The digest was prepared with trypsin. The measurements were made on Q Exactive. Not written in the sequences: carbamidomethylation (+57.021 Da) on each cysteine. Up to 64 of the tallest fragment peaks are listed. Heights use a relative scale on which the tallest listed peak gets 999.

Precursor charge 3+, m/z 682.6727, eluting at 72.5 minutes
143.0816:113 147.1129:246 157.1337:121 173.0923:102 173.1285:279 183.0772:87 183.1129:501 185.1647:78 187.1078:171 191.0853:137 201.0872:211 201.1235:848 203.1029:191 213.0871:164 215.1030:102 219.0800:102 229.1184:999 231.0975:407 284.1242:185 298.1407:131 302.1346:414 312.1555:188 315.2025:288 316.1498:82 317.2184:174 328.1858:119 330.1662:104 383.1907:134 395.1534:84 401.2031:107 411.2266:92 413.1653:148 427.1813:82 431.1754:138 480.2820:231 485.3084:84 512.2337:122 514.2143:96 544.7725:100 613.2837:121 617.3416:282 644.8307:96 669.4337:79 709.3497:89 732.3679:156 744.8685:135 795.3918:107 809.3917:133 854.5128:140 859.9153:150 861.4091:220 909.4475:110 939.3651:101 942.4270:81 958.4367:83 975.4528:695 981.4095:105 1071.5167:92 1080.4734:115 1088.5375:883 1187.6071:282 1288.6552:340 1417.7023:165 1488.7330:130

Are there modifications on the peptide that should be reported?
The answer is no.

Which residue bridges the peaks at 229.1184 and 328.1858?
Subtraction gives 99.0674, which matches the residue mass of valine (V) (99.0684).

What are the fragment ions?
* 147.1129 = y1
* 173.0923 = int(EA-CO)
* 183.0772 = int(EA-H2O)
* 187.1078 = int(DV-CO)
* 201.0872 = int(EA)
* 201.1235 = a2
* 203.1029 = int(TE-CO)
* 213.0871 = int(TE-H2O)
* 215.1030 = int(DV)
* 229.1184 = b2
* 231.0975 = int(TE)
* 284.1242 = int(TEA-H2O)
* 298.1407 = int(DVT-H2O)
* 302.1346 = int(TEA)
* 312.1555 = int(VTE-H2O)
* 316.1498 = int(DVT)
* 317.2184 = y3
* 328.1858 = b3
* 330.1662 = int(VTE)
* 401.2031 = int(VTEA)
* 411.2266 = b4-H2O
* 431.1754 = int(TEAE)
* 480.2820 = y4
* 544.7725 = y9^2+
* 617.3416 = y5
* 644.8307 = y11^2+
* 709.3497 = y12^2+
* 732.3679 = y6
* 744.8685 = y13^2+
* 809.3917 = y14^2+
* 859.9153 = y15^2+
* 861.4091 = y7
* 909.4475 = y16^2+
* 975.4528 = y8
* 1071.5167 = y9-NH3
* 1088.5375 = y9
* 1187.6071 = y10
* 1288.6552 = y11
* 1417.7023 = y12
* 1488.7330 = y13

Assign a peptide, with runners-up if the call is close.
LDVTEAETVLNEDHYGLK, 0.99
Likely interfering peptide: SMVDGAHDPAVIGQALGLPAK (3+), giving b2 219.0800, y3 315.2025, y5 485.3084, y7 669.4337, y9 854.5128, b10 981.4095, b11 1080.4734